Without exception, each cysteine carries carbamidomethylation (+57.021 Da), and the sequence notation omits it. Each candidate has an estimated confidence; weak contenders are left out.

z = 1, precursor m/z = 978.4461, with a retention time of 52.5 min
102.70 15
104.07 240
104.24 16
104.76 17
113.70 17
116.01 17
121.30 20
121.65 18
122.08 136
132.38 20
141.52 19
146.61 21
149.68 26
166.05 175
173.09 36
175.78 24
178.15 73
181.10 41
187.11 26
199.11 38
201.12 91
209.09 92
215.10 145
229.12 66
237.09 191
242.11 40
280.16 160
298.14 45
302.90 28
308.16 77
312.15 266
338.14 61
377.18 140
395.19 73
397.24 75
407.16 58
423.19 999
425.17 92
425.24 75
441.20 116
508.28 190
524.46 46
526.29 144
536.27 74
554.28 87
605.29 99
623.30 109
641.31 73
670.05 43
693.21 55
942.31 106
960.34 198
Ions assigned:
* 166.05 = y1
* 173.09 = y2-64
* 187.11 = int(VD-28)
* 199.11 = a2
* 201.12 = int(IS)
* 215.10 = int(VD)
* 229.12 = int(DI)
* 237.09 = y2
* 312.15 = int(PVD)
* 338.14 = y3
* 407.16 = y4-18
* 423.19 = b4-18
* 425.17 = y4
* 425.24 = int(PVDI)
* 441.20 = b4
* 526.29 = a5
* 536.27 = b5-18
* 554.28 = b5
* 623.30 = b6-18
* 641.31 = b6
Peptide candidates:
- EPVDISTAM(ox) (99%)
Modifications: oxidation on M9; Chemical formula: C40H67N9O17S; Cleavages seen: 5 of 8; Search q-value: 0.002; Source protein: Protein SON (SON, P18583)

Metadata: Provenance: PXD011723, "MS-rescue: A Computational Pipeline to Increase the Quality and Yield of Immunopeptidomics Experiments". The sample was prepared from Homo sapiens. Keep in mind that nobody digested this sample with a protease before measuring it. The mass spectrometer was Orbitrap Fusion Lumos.